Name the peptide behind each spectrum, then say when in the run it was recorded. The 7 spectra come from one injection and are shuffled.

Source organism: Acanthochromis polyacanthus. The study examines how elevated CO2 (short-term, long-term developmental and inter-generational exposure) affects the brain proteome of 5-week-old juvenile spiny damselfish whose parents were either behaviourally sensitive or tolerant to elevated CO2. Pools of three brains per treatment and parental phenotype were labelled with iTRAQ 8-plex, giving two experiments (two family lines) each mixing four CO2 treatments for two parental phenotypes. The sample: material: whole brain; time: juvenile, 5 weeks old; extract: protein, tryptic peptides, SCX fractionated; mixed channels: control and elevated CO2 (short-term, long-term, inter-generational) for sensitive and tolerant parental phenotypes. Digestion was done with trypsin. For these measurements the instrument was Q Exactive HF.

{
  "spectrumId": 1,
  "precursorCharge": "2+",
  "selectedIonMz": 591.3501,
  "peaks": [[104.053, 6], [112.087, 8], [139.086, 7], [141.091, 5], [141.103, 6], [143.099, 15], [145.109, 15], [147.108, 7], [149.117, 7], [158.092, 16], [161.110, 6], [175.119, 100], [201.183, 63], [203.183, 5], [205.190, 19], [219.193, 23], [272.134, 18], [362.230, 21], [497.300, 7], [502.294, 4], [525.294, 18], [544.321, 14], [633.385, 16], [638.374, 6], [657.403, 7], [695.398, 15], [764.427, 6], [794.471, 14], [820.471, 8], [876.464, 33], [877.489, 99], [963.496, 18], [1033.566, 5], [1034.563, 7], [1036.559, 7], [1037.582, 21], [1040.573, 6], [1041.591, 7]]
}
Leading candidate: [iTRAQ8plex]-GYIGVVNR, almost certain, 99%
Annotation:
- y1, 175.12
- b1, 362.23
- b2, 525.29
- y2-NH3, 272.13
- y1-NH3, 158.09
- b4, 695.40
- b5, 794.47
- y5, 544.32
- y7, 820.47
- imm(R-NH3), 112.09
- y6, 657.40
- a2, 497.30
- b3, 638.37
Recorded at 17.7 min

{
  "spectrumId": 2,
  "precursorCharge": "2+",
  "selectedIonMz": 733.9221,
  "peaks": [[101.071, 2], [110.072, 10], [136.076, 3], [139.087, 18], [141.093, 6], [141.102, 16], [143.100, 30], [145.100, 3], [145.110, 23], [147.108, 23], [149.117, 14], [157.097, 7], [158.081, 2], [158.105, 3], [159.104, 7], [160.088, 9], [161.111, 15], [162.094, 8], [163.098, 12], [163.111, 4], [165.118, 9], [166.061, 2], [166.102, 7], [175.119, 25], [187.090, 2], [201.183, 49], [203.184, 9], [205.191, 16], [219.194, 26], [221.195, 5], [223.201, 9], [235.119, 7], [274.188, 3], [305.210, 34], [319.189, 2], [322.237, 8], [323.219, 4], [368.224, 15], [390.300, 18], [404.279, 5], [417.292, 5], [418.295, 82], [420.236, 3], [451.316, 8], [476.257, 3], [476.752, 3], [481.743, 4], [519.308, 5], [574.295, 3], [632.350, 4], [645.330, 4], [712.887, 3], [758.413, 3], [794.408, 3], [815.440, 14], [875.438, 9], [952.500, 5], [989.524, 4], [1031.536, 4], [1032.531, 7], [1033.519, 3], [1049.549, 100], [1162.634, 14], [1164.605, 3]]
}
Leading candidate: [iTRAQ8plex]-IPHGLAGVQDR, almost certain, 99%
Annotation:
- y10, 1049.55
- b1, 418.30
- cleaved tag, 305.21
- y1, 175.12
- a1, 390.30
- y8, 815.44
- imm(H), 110.07
- y10-NH3, 1032.53
- y9, 952.50
- y10-H2O, 1031.54
- y6, 645.33
- y5, 574.30
- y9++, 476.75
- y7, 758.41
- imm(Q), 101.07
Recorded at 16.9 min

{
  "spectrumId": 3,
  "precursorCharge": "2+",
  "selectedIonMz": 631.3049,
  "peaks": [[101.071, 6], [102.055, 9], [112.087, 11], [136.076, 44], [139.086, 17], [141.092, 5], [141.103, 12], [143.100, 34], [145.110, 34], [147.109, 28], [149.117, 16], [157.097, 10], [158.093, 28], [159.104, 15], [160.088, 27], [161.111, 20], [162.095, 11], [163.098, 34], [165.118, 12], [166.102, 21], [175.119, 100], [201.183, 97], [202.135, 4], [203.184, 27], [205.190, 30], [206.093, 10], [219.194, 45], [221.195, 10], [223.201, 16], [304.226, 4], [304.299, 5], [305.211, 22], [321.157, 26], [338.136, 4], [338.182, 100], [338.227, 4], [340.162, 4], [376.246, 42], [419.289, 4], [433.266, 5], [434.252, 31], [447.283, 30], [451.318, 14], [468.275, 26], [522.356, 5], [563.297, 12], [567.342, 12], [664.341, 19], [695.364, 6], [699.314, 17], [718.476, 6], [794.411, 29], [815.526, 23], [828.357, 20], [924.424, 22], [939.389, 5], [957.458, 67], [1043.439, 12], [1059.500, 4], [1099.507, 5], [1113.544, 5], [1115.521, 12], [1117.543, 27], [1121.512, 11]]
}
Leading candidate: [iTRAQ8plex]-EETMEYR, almost certain, 99%
Annotation:
- y1, 175.12
- y2, 338.18
- imm(Y), 136.08
- b1, 434.25
- y1-NH3, 158.09
- y2-NH3, 321.16
- b5, 924.42
- cleaved tag, 305.21
- y6, 828.36
- b3, 664.34
- y5, 699.31
- b2, 563.30
- imm(R-NH3), 112.09
- imm(E), 102.06
Recorded at 13.1 min

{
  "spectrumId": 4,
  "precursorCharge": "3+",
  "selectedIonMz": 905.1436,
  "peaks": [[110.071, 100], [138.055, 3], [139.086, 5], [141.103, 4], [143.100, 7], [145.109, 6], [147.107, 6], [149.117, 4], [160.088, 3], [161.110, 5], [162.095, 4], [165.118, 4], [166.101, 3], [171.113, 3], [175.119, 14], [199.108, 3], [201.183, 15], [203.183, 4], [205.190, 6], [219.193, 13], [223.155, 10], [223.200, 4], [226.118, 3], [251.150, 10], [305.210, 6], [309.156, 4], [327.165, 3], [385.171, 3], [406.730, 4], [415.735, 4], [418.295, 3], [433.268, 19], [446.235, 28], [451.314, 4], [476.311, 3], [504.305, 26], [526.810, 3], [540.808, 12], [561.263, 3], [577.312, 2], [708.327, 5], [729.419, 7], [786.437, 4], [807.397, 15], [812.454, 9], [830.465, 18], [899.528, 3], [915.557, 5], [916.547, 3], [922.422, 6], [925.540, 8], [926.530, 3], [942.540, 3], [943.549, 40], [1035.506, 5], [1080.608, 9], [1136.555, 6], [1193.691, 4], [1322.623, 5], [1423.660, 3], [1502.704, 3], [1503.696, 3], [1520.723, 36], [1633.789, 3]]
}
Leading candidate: [iTRAQ8plex]-QAPQTIHLPTGETLDVFDAAER, almost certain, 99%
Annotation:
- imm(H), 110.07
- b6, 943.55
- y14, 1520.72
- y4, 446.24
- b2, 504.31
- b1, 433.27
- b5, 830.47
- y7, 807.40
- y1, 175.12
- b7++, 540.81
- internal IH, 251.15
- internal IH-CO, 223.16
- b7, 1080.61
- b5-H2O, 812.45
- b6-H2O, 925.54
- b4, 729.42
- cleaved tag, 305.21
- y10, 1136.56
- y8, 922.42
- y12, 1322.62
- a6, 915.56
- y9, 1035.51
- y6, 708.33
- internal PQT-H2O, 309.16
- b8, 1193.69
- internal PT-CO, 171.11
- b6-NH3, 926.53
- y14-NH3, 1503.70
- y13, 1423.66
- internal PTGE, 385.17
- y14-H2O, 1502.70
- internal PQ, 226.12
- y15, 1633.79
- internal PQT, 327.17
- a2, 476.31
- internal PT, 199.11
- y5, 561.26
Recorded at 32.1 min

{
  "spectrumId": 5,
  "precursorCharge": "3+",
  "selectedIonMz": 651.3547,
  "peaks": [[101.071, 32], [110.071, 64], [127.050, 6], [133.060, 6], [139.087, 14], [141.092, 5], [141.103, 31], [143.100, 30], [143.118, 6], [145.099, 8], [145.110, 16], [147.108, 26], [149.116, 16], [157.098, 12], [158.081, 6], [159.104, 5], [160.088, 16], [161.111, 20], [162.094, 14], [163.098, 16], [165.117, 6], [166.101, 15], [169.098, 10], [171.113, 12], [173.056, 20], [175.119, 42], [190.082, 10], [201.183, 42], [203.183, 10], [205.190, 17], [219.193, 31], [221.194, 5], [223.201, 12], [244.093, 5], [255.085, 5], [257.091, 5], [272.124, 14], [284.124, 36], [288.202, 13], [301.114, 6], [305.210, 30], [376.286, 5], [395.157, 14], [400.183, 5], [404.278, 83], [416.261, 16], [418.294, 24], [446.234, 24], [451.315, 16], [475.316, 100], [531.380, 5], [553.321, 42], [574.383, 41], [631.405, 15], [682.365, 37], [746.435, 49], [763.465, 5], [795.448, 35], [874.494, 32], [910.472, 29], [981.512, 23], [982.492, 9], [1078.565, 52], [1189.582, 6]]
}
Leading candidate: [iTRAQ8plex]-VAVGDQPADIEHQIR, almost certain, 99%
Annotation:
- b2, 475.32
- b1, 404.28
- imm(H), 110.07
- y9, 1078.57
- b5, 746.44
- y1, 175.12
- y4, 553.32
- b3, 574.38
- y5, 682.37
- internal PAD, 284.12
- y6, 795.45
- imm(Q), 101.07
- b6, 874.49
- internal PA-CO, 141.10
- cleaved tag, 305.21
- y7, 910.47
- y8, 981.51
- internal GD, 173.06
- y3, 416.26
- b4, 631.41
- internal VGD, 272.12
- y2, 288.20
- internal AV, 171.11
- internal VG, 157.10
- internal PA, 169.10
- internal AV-CO, 143.12
- internal GDQ, 301.11
- a1, 376.29
- internal VGDQ, 400.18
- internal DQ, 244.09
Recorded at 20.8 min

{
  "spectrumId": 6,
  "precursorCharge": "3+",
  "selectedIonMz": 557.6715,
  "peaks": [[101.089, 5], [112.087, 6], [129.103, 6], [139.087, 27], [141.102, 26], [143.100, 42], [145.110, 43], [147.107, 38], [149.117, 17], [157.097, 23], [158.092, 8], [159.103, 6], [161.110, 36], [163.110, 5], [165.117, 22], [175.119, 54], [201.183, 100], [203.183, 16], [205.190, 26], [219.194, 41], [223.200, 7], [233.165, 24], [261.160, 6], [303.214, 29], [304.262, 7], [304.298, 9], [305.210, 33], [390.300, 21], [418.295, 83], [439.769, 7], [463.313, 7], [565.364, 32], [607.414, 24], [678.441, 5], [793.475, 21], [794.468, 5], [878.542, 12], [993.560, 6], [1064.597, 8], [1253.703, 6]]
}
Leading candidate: [iTRAQ8plex]-IFLDGVDK[iTRAQ8plex]R, almost certain, 99%
Annotation:
- b1, 418.30
- y1, 175.12
- cleaved tag, 305.21
- b2, 565.36
- y2, 607.41
- b4, 793.48
- a1, 390.30
- y5, 878.54
- b7, 1064.60
- y1-NH3, 158.09
- y5++, 439.77
- y6, 993.56
- y8, 1253.70
- imm(R-NH3), 112.09
- b3, 678.44
Recorded at 22.4 min

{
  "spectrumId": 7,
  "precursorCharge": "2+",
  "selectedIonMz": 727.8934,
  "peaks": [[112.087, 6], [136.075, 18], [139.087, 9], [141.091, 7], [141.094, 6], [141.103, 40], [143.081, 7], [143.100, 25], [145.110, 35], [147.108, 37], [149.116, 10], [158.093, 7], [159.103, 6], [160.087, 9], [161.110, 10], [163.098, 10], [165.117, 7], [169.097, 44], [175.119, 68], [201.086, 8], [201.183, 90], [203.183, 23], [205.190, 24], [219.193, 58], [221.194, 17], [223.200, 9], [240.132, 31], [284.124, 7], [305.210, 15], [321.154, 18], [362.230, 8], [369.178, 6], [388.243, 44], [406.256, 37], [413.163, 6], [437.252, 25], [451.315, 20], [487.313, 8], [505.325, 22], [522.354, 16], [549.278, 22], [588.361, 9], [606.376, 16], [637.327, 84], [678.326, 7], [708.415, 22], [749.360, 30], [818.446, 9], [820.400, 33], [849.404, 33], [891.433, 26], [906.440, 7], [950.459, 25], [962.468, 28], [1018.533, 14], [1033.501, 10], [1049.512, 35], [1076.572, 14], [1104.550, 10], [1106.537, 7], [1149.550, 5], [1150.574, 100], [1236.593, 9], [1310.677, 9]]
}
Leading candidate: [iTRAQ8plex]-TVTPDAEVYR, almost certain, 99%
Annotation:
- y5, 637.33
- y1, 175.12
- b1, 406.26
- y9, 1049.51
- y7, 849.40
- y8, 950.46
- y3, 437.25
- b2, 505.33
- y2-NH3, 321.15
- imm(Y), 136.08
- b3, 606.38
- cleaved tag, 305.21
- b7, 1018.53
- b5, 818.45
- b3-H2O, 588.36
- b2-H2O, 487.31
- y1-NH3, 158.09
- internal PDA, 284.12
- internal PDAE, 413.16
- imm(R-NH3), 112.09
Recorded at 17.7 min